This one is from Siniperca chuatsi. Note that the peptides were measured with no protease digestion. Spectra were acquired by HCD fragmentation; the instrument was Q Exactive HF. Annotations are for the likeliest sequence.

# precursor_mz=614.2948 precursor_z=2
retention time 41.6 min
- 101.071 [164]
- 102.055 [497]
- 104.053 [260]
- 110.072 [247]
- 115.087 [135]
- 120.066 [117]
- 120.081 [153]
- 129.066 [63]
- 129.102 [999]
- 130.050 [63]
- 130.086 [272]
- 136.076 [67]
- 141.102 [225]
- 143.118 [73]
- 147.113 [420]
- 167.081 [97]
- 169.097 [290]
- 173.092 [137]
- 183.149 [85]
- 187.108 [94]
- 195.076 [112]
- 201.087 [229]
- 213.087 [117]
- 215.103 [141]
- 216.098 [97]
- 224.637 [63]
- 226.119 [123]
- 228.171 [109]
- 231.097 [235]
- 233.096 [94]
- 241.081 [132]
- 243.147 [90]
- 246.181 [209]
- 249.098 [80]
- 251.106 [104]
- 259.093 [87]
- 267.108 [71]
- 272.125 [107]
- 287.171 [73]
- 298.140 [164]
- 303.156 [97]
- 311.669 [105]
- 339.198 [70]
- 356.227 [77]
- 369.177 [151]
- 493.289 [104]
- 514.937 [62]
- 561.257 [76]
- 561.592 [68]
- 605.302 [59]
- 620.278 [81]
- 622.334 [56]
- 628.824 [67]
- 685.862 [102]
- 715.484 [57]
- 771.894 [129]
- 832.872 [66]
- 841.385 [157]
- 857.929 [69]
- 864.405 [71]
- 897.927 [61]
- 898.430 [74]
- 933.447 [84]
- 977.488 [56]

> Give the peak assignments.
120.066 (y1 +T) | 251.106 (y2 +M) | 215.103 (b2 +VD) | 620.278 (b6) | 864.405 (b8 +PF) | 977.488 (b9 +I) | 102.055 (y1-H2O) | 233.096 (y2-H2O) | 187.108 (a2) | 104.053 (immonium M) | 110.072 (immonium H) | 120.081 (immonium F)

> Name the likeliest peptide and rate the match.
VDNPGHPFIMT
Assignment confidence: 98%
Close rivals: none

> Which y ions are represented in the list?
y1 and y2.

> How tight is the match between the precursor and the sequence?
The calculated m/z comes out at 614.2950, for an error of -0.3 ppm.

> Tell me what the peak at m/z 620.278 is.
The peak at m/z 620.278 belongs to b6, i.e. the first 6 residues (VDNPGH), charge 1+.